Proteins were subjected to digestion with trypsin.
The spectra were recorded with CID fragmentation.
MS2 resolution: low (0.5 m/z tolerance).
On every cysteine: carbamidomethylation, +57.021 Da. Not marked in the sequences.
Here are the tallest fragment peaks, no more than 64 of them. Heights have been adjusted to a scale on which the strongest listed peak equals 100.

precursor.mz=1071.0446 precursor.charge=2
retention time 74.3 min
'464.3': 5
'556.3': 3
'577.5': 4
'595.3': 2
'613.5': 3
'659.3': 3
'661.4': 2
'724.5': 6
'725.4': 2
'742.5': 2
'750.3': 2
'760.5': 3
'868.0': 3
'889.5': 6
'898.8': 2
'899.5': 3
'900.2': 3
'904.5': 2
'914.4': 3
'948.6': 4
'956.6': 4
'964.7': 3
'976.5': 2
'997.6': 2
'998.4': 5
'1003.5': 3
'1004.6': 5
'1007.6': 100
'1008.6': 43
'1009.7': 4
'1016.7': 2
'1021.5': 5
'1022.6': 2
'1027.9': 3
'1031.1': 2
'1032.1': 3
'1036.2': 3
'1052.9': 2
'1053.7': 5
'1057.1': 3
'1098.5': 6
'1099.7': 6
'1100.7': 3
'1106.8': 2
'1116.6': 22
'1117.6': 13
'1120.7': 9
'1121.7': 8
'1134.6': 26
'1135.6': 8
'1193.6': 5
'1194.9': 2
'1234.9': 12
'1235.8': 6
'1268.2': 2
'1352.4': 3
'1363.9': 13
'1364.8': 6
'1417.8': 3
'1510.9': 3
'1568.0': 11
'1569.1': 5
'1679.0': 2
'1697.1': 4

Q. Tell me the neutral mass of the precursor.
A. Neutral mass: 2140.075 Da; formula: (m/z − 1.00728) × 2.

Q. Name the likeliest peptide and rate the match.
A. ETITEGFENIPDAFLGLFK (99%)

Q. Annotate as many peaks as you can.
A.
m/z 1007.6: y9
m/z 1008.6: y9 M+1
m/z 1134.6: b10
m/z 1116.6: b10-H2O
m/z 1363.9: y12
m/z 1234.9: y11
m/z 1568.0: y14
m/z 1120.7: y10
m/z 1121.7: y10 M+1
m/z 1135.6: b10 M+1
m/z 1364.8: y12 M+1
m/z 889.5: b8-H2O
m/z 1235.8: y11 M+1
m/z 724.5: y6
m/z 1004.6: b9-NH3
m/z 1569.1: y14 M+1
m/z 1021.5: b9
m/z 464.3: y4
m/z 577.5: y5
m/z 1510.9: y13
m/z 899.5: y16^2
m/z 760.5: b7-H2O
m/z 1417.8: b13
m/z 613.5: b6-H2O
m/z 1003.5: b9-H2O
m/z 556.3: b5-H2O
m/z 1022.6: b9 M+1
m/z 725.4: y6 M+1
m/z 750.3: a7
m/z 1679.0: y15-H2O

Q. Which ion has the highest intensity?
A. m/z 1007.6 represents y9, namely the last 9 residues (PDAFLGLFK), charge 1+.

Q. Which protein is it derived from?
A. Putative NADP-dependent oxidoreductase YfmJ (yfmJ, O34812), residues 306 to 324.

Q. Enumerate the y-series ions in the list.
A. y4, y5, y6, y9, y10, y11, y12, y13, y14 and y16.